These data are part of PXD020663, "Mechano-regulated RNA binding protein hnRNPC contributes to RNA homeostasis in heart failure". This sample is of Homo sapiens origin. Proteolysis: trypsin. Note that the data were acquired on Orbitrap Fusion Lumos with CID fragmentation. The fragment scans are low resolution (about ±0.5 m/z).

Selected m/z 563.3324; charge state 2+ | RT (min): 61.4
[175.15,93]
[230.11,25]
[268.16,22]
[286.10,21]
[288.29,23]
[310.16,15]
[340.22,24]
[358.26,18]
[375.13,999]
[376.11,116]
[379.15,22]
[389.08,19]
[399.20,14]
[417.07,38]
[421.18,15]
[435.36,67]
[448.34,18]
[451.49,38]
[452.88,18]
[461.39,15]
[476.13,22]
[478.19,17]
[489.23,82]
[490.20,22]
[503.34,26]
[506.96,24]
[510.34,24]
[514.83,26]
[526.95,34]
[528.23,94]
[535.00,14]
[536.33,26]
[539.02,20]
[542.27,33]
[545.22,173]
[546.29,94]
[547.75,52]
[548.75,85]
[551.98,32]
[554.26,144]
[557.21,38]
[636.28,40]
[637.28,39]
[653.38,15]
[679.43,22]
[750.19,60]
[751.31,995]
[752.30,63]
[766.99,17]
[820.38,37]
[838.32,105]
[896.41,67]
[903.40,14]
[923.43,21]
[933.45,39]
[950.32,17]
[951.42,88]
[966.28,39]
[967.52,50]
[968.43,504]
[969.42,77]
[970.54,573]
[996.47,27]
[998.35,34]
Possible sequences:
#1 (+304.21)-AIFDSLR (0.95)
Modifications: a TMTpro tag on the N-terminus
Chemical formula: C45[13C]7H85N11[15N]2O14
Calculated mass: 1124.6514 Da
Precursor error: -1.1 ppm
Intensity explained: 50%
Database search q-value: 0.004
Order taken from the database: none
Annotation: 375.13: y3; 751.31: b4; 554.26: parent-H2O 2+; 376.11: b1; 838.32: b5; 175.15: y1; 951.42: b6; 489.23: b2; 752.30: b4 isotope; 636.28: b3; 933.45: b6-H2O; 820.38: b5-H2O; 923.43: a6